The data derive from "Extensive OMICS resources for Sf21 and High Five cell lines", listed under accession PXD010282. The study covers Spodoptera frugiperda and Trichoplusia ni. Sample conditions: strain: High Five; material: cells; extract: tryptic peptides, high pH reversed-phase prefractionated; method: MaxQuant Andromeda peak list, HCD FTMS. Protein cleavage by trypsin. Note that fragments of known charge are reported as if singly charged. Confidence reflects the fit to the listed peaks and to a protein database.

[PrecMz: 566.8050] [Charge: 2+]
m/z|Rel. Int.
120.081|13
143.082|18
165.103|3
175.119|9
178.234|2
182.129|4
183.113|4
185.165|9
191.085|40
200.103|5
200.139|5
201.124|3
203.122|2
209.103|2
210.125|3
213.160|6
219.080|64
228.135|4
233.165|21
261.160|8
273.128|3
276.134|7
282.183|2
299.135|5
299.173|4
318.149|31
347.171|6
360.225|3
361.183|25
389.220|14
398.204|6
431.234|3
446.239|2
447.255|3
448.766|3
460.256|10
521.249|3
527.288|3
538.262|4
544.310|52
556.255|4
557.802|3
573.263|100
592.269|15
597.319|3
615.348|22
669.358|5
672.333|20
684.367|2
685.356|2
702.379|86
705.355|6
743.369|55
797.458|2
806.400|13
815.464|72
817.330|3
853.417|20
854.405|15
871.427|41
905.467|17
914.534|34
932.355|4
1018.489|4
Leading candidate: SMVLSAPSNVK
Match confidence: secure
Calculated mass: 1131.5958 Da
Precursor error: -0.3 ppm
Matched intensity: 48%
Bond coverage: 7 of 10
From protein: Bestrophin homolog (LOC113508386, A0A7E5X1W5)
Taxon: Trichoplusia ni
Observed mass: 1131.595 Da
Marked peaks: y7 702.379; y8 815.464; b2 219.080; y5 544.310; a2 191.085; y9 914.534; b3 318.149; y6 615.348; int VL-CO 185.165; int PSNV 398.204; int VL 213.160; int PSN 299.135; y6-H2O²⁺ 299.173; int LS-H2O 183.113; y5-NH3 527.288; p-H2O²⁺ 557.802; y3 360.225; int LS 201.124; y4 447.255; y9-H2O²⁺ 448.766; b4 431.234; y7-H2O 684.367; y7-NH3 685.356; y8-H2O 797.458